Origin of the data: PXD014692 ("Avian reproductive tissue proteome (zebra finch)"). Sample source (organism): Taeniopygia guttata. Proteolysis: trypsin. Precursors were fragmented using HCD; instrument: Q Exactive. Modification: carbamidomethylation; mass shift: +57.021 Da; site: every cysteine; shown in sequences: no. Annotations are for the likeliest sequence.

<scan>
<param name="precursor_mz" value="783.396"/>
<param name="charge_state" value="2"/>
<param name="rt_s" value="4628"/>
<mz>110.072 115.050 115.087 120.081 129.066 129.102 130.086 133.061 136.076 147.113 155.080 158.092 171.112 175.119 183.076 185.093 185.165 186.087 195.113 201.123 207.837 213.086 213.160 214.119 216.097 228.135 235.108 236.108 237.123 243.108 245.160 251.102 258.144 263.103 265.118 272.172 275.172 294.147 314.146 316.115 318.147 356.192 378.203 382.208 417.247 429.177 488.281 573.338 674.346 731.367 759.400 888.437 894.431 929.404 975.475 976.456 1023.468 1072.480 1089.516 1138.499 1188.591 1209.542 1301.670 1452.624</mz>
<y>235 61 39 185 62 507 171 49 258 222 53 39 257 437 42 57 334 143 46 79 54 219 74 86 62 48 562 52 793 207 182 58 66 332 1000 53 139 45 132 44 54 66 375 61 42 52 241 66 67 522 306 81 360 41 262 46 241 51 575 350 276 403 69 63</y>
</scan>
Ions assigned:
- 265.118: b(2)
- 237.123: a(2)
- 1089.516: y(10)
- 175.119: y(1)
- 378.203: b(3)
- 759.400: y(7)
- 1188.591: y(11)
- 975.475: y(9)
- 136.076: Imm-Y
- 888.437: y(8)
- 1301.670: y(12)
- 573.338: y(5)
- 316.115: internal-EGE
- 158.092: y(1)-NH3
Possible identities:
* TYLVNSEGEEVAVR: 99%
Calculated mass: 1564.7733 Da | Backbone bonds with an ion: 8 of 13 | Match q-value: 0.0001 | Protein match: Lamin-B2 (LMNB2, H0YP57) | Taxon: Taeniopygia guttata | Measured neutral mass: 1564.777 Da
Looks chimeric with: IGGQADEYGADALER, 2+, precursor 782.87. Ions: b(2) 171.112, b(3) 228.135, b(4) 356.192, y(3) 417.247, y(4) 488.281, y(6) 674.346, y(7) 731.367, y(8) 894.431, y(9) 1023.468, y(10) 1138.499, y(11) 1209.542